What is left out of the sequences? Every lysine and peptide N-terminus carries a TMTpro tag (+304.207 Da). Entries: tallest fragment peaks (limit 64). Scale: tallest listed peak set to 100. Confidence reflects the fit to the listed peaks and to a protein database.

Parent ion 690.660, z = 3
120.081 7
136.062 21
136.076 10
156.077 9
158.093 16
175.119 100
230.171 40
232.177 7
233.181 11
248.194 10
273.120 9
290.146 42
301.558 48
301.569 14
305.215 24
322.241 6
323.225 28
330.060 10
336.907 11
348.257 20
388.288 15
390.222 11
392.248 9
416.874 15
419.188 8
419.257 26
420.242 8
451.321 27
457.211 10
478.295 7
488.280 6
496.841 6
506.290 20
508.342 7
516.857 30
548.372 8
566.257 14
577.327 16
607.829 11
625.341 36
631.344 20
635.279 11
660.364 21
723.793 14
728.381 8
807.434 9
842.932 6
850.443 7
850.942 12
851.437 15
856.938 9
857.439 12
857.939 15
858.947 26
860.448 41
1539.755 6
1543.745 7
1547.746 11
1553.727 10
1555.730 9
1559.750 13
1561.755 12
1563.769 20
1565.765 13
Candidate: NSAT[Phospho]FKS[Phospho]FEDR
Estimated confidence: high, 99%
Modifications: phosphorylation on T4 and phosphorylation on S7
Calculated monoisotopic mass: 2068.9517 Da
Cleavages seen: 7 of 10
From protein: Tumor protein D54 (Tpd52l2, Q9CYZ2)
Residues: 174-184
Protein's organism: Mus musculus
Measured neutral mass: 2068.958 Da
Residues whose order the peaks leave open: T4-S7
Identified fragments:
120.08: F immonium
158.09: y1-NH3+
175.12: y1+
273.12: y2-NH3+
290.15: y2+
305.22: whole tag
419.19: y3+
419.26: b1+
478.30: a2+
488.28: b2-H2O+
506.29: b2+
566.26: y4+
577.33: b3+
607.83: y7-H3PO4++
635.28: y5-H3PO4+
660.36: b4-H3PO4+
807.43: b5-H3PO4+
1553.73: y10-H3PO4+

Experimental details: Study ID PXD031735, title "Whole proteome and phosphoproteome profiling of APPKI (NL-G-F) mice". Sample species: Mus musculus. Brains lysed, digested, labeled with 16 TMT tags and pooled; basic pH RP fractionation, 95% phosphopeptide enrichment and 5% whole proteome; nano-LC 2.5 h (proteome) or 4 h (phospho) gradient on Q Exactive HF. The sample: material: brain. Protein digestion was performed with trypsin. The instrument was Q Exactive HF, and the fragmentation method was HCD.